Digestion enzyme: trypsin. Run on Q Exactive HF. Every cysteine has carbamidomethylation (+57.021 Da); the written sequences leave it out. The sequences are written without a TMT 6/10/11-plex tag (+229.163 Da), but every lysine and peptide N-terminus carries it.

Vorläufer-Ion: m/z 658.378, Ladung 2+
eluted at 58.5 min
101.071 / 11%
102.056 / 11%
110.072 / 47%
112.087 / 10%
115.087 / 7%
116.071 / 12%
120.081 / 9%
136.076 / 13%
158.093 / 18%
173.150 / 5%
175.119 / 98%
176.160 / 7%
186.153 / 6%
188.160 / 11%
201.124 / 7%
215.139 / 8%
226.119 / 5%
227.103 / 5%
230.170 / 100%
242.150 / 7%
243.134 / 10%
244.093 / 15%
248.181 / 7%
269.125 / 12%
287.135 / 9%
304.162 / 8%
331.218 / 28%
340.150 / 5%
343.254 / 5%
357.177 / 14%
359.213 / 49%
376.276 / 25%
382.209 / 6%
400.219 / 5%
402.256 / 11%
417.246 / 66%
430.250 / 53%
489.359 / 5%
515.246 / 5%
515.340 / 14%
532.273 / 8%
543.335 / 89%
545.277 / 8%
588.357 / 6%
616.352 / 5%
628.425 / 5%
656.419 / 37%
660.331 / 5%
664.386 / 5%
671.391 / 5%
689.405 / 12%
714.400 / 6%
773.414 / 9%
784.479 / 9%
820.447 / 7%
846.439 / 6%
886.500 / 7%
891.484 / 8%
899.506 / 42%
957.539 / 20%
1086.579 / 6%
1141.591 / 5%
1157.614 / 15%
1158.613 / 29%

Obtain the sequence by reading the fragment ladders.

Precursor at m/z 658.378 and 2+, hence neutral mass 1314.741 Da.

y ions, from the C-terminus, starting at water plus a proton (19.018):
y1 175.119: +156.101 = R
y2 304.162: +129.043 = E
y3 417.246: +113.084 = L/I
y4 532.273: +115.027 = D
y5 660.331: +128.058 = Q
y6 773.414: +113.083 = L/I
y7 886.500: +113.086 = L/I
y8 957.539: +71.039 = A
What remains between the final y ion and the whole peptide (MH+)? 358.21 = E with the terminal +229.16

b series, read from the N-terminus, starting from a proton (1.007):
b1 359.213: +358.206 = E with the terminal +229.16
b2 430.250: +71.037 = A
b3 543.335: +113.085 = L/I
b4 656.419: +113.084 = L/I
b5 784.479: +128.060 = Q
b6 899.506: +115.027 = D
From the final b ion to the whole peptide (MH+ minus water): 398.23 = a stretch of undetermined residues

Peptide matched to the spectrum: EALIQDLER, computed mass 1314.735 Da. These steps cannot tell L from I.

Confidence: 99%
Ions assigned:
mz,ion
101.07,immonium Q
102.06,immonium E
112.09,immonium R-NH3
158.09,y1-NH3
175.12,y1
215.14,internal-LE-CO
230.17,tag ion
242.15,internal-IQ
243.13,internal-LE
244.09,internal-QD
287.14,y2-NH3
304.16,y2
331.22,a1
357.18,internal-IQD
359.21,b1
400.22,y3-NH3
402.26,a2
417.25,y3
430.25,b2
515.25,y4-NH3
515.34,a3
532.27,y4
543.34,b3
628.43,a4
656.42,b4
660.33,y5
773.41,y6
784.48,b5
886.50,y7
899.51,b6
957.54,y8